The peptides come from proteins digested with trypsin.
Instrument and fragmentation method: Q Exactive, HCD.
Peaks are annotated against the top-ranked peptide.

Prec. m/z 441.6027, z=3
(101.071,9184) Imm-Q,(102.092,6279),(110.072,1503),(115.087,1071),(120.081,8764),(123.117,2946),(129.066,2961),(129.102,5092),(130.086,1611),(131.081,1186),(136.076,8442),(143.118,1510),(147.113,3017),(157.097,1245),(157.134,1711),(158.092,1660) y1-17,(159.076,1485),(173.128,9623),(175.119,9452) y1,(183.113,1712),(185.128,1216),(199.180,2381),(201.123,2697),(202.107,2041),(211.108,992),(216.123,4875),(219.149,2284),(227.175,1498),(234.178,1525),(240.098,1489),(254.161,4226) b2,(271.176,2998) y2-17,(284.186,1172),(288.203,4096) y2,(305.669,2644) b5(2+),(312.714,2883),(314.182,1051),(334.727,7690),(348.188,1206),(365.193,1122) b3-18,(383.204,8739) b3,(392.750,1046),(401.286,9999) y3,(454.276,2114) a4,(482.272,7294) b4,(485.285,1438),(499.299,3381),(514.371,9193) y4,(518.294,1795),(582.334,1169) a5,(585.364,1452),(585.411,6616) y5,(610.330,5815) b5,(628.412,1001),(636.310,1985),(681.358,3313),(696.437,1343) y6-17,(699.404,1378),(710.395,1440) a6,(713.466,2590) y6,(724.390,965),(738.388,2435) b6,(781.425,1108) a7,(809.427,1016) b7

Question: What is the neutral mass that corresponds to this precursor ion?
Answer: Mass (neutral) 1321.786 Da, computed as (m/z − 1.00728) × 3.

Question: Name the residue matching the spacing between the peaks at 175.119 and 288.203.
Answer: They sit 113.084 apart, and that matches leucine or isoleucine (L/I) (residue mass 113.084).

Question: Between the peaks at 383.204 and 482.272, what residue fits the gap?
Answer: Here the gap is 99.068, a match for valine (V) with its residue mass of 99.068.

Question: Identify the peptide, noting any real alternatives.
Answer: RPEVQQAIILR
Chance of being right: 99%